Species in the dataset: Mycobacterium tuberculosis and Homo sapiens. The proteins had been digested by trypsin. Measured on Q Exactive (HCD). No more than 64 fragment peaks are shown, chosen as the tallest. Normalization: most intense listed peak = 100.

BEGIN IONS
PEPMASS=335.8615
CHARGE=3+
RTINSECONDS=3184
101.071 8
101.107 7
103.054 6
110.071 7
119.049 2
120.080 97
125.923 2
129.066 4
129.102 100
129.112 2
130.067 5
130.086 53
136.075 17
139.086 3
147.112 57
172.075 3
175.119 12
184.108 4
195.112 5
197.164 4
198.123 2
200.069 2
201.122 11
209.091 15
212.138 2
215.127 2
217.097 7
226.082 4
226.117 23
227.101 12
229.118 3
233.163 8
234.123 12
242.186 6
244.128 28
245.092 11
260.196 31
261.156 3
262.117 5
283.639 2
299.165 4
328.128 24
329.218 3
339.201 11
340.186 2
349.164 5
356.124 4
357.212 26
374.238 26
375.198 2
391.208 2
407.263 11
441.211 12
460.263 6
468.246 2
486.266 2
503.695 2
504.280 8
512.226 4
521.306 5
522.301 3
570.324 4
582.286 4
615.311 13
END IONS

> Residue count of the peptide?
8 residues long.

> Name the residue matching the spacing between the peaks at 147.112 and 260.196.
Taking the difference yields 113.084, in agreement with leucine or isoleucine (L/I), residue mass 113.084.

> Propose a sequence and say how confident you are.
  KDLQNFLK, very strong, 99%

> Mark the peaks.
101.07 is imm Q, 101.11 is a1, 120.08 is imm F, 129.10 is y1-H2O, 130.09 is y1-NH3, 147.11 is y1, 201.12 is internal DL-CO, 226.12 is b2-H2O, 227.10 is b2-NH3, 229.12 is internal DL, 234.12 is internal NF-CO, 242.19 is y2-H2O, 244.13 is b2, 260.20 is y2, 261.16 is y4 2+, 262.12 is internal NF, 329.22 is a3, 339.20 is b3-H2O, 340.19 is b3-NH3, 357.21 is b3, 375.20 is internal NFL, 407.26 is y3, 468.25 is b4-NH3, 504.28 is y4-NH3, 521.31 is y4, 582.29 is b5-NH3

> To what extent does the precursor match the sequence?
Expected m/z 335.8624; deviation -2.8 ppm.

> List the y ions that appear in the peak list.
y1, y2, y3 and y4.